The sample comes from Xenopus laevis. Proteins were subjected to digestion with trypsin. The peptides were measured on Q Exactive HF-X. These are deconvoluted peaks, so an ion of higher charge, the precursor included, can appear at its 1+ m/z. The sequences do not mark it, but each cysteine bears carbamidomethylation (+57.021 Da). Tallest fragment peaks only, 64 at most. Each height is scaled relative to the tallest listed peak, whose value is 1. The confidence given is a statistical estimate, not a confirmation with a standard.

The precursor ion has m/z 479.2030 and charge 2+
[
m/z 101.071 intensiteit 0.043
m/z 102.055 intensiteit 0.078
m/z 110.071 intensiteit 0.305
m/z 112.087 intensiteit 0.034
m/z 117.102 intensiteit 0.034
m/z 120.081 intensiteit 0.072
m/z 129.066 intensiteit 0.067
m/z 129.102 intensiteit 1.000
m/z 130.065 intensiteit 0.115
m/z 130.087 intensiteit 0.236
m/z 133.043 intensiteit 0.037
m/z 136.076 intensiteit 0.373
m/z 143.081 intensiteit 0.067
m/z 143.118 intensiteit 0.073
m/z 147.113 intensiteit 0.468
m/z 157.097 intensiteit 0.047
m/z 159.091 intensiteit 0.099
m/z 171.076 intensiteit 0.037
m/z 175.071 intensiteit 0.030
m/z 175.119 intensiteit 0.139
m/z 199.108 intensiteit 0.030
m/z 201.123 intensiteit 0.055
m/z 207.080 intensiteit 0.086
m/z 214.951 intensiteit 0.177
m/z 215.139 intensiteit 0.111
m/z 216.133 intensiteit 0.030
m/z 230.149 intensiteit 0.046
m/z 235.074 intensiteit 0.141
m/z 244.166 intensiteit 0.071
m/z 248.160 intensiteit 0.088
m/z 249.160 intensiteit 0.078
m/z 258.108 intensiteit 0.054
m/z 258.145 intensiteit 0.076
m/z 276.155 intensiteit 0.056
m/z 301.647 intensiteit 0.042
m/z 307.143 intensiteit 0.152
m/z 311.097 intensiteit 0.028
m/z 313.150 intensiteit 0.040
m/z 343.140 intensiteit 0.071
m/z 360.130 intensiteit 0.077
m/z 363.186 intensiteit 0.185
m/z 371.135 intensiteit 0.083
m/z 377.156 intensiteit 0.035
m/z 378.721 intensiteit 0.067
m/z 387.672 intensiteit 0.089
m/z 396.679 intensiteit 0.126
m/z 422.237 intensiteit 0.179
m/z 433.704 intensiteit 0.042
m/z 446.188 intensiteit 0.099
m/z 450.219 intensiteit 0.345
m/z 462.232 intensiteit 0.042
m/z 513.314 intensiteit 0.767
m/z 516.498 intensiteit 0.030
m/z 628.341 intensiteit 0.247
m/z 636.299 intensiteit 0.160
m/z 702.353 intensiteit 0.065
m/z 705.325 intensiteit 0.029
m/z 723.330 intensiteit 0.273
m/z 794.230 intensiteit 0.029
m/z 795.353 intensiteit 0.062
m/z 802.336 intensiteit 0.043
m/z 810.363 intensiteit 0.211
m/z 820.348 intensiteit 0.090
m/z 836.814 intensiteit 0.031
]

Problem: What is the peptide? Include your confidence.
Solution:
1) M(ox)SSWSSEK | 99%

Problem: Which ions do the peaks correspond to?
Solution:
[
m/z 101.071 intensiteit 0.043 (unknown)
m/z 102.055 intensiteit 0.078 (imm. E)
m/z 110.071 intensiteit 0.305 (unknown)
m/z 112.087 intensiteit 0.034 (unknown)
m/z 117.102 intensiteit 0.034 (unknown)
m/z 120.081 intensiteit 0.072 (unknown)
m/z 129.066 intensiteit 0.067 (unknown)
m/z 129.102 intensiteit 1.000 (y1-H2O)
m/z 130.065 intensiteit 0.115 (unknown)
m/z 130.087 intensiteit 0.236 (y1-NH3)
m/z 133.043 intensiteit 0.037 (unknown)
m/z 136.076 intensiteit 0.373 (unknown)
m/z 143.081 intensiteit 0.067 (unknown)
m/z 143.118 intensiteit 0.073 (unknown)
m/z 147.113 intensiteit 0.468 (y1)
m/z 157.097 intensiteit 0.047 (unknown)
m/z 159.091 intensiteit 0.099 (imm. W)
m/z 171.076 intensiteit 0.037 (b2-CH4SO)
m/z 175.071 intensiteit 0.030 (unknown)
m/z 175.119 intensiteit 0.139 (unknown)
m/z 199.108 intensiteit 0.030 (unknown)
m/z 201.123 intensiteit 0.055 (unknown)
m/z 207.080 intensiteit 0.086 (a2)
m/z 214.951 intensiteit 0.177 (unknown)
m/z 215.139 intensiteit 0.111 (unknown)
m/z 216.133 intensiteit 0.030 (unknown)
m/z 230.149 intensiteit 0.046 (unknown)
m/z 235.074 intensiteit 0.141 (b2)
m/z 244.166 intensiteit 0.071 (unknown)
m/z 248.160 intensiteit 0.088 (unknown)
m/z 249.160 intensiteit 0.078 (unknown)
m/z 258.108 intensiteit 0.054 (b3-CH4SO)
m/z 258.145 intensiteit 0.076 (y2-H2O)
m/z 276.155 intensiteit 0.056 (y2)
m/z 301.647 intensiteit 0.042 (unknown)
m/z 307.143 intensiteit 0.152 (unknown)
m/z 311.097 intensiteit 0.028 (unknown)
m/z 313.150 intensiteit 0.040 (unknown)
m/z 343.140 intensiteit 0.071 (unknown)
m/z 360.130 intensiteit 0.077 (unknown)
m/z 363.186 intensiteit 0.185 (y3)
m/z 371.135 intensiteit 0.083 (unknown)
m/z 377.156 intensiteit 0.035 (unknown)
m/z 378.721 intensiteit 0.067 (unknown)
m/z 387.672 intensiteit 0.089 (unknown)
m/z 396.679 intensiteit 0.126 (y7-H2O++)
m/z 422.237 intensiteit 0.179 (unknown)
m/z 433.704 intensiteit 0.042 (unknown)
m/z 446.188 intensiteit 0.099 (unknown)
m/z 450.219 intensiteit 0.345 (y4)
m/z 462.232 intensiteit 0.042 (unknown)
m/z 513.314 intensiteit 0.767 (unknown)
m/z 516.498 intensiteit 0.030 (unknown)
m/z 628.341 intensiteit 0.247 (unknown)
m/z 636.299 intensiteit 0.160 (y5)
m/z 702.353 intensiteit 0.065 (unknown)
m/z 705.325 intensiteit 0.029 (y6-H2O)
m/z 723.330 intensiteit 0.273 (y6)
m/z 794.230 intensiteit 0.029 (unknown)
m/z 795.353 intensiteit 0.062 (unknown)
m/z 802.336 intensiteit 0.043 (unknown)
m/z 810.363 intensiteit 0.211 (y7)
m/z 820.348 intensiteit 0.090 (unknown)
m/z 836.814 intensiteit 0.031 (unknown)
]

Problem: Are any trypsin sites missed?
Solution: Zero.

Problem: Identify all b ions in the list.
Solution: b2.

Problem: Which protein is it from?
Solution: Fibrillar collagen NC1 domain-containing protein (XELAEV_18042426mg, A0A974H606), residues 1727 to 1734; the same sequence is also encoded elsewhere (other genes: 2).